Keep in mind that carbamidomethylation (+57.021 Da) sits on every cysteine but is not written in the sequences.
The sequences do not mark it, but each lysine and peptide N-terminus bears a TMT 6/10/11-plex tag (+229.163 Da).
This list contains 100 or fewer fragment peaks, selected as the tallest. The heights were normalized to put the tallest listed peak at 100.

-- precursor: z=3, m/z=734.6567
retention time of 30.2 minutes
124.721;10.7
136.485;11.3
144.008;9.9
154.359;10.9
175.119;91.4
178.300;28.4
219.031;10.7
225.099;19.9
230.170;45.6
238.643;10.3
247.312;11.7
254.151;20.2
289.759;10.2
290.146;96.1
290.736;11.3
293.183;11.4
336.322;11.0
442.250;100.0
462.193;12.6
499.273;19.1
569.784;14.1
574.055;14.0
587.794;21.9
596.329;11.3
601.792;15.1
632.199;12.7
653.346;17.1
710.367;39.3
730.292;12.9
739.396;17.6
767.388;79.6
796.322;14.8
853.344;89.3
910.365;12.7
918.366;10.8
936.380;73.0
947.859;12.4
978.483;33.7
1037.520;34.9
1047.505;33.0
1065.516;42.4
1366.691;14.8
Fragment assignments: 175.119 -> y1 | 225.099 -> int SH | 230.170 -> tag ion | 290.146 -> y2 | 442.250 -> b2 | 462.193 -> y4 | 499.273 -> b3 | 596.329 -> b4 | 601.792 -> b12^2 | 653.346 -> b5 | 710.367 -> b6 | 739.396 -> a7 | 767.388 -> b7 | 796.322 -> y7 | 853.344 -> y8 | 936.380 -> y9-64 | 978.483 -> b10 | 1037.520 -> a11 | 1047.505 -> b11-18 | 1065.516 -> b11
Top hit: PDGPGGGPGGSHM[Oxidation]GGNYGDDR [0.99]
Modified residues: oxidation on M13
Molecular formula: C86[13C]4H133N28[15N]O34S
Theoretical neutral mass: 2200.9395 Da
Precursor mass error: +4.0 ppm
Intensity explained: 75%
Measured neutral mass: 2200.948 Da

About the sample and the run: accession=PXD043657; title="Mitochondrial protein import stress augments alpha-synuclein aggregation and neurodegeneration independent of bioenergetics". The sample was sourced from Mus musculus. Sample conditions: material: spinal cord, Triton X-100 insoluble fraction; extract: 0.5% Triton X-100 insoluble fraction. Protein cleavage by trypsin. The spectra were recorded on Orbitrap Fusion Lumos.